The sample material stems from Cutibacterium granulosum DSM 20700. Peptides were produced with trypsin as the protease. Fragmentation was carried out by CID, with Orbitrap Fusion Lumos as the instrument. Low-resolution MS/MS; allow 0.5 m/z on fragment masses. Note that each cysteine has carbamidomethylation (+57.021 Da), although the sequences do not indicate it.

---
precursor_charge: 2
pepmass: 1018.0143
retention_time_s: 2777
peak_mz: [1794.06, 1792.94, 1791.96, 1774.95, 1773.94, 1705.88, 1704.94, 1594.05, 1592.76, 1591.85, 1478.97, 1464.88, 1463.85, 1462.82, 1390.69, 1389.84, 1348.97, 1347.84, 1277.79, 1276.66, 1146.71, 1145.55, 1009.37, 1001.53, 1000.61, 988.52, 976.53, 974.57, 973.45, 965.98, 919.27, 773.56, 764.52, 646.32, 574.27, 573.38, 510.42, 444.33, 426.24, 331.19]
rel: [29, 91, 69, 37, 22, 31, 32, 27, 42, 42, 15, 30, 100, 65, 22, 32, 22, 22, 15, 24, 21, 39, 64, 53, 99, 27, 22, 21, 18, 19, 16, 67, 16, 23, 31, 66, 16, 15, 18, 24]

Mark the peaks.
{"331.19": "y3 +SPK", "444.33": "y4 +L", "573.38": "y5 +E", "1389.84": "y13", "773.56": "y14++ +R", "646.32": "b6", "1145.55": "b11", "1276.66": "b12 +M", "1347.84": "b13 +A", "1462.82": "b14 +D", "1591.85": "b15 +E", "1704.94": "b16 +L", "1791.96": "b17 +S", "426.24": "y4-H2O", "764.52": "y14-H2O++", "1773.94": "b17-H2O", "1774.95": "b17-NH3", "1009.37": "parent-H2O++", "574.27": "y5 13C", "1146.71": "b11 13C", "1277.79": "b12 13C", "1348.97": "b13 13C", "1390.69": "y13 13C", "1592.76": "b15 13C", "1705.88": "b16 13C", "1792.94": "b17 13C"}

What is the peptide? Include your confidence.
VFAGDRPTTSIMADELSPK
P(correct): 0.99

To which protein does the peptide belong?
Glucose-6-phosphate isomerase (pgi, A0A9X5R2Z1), residues 472 to 490.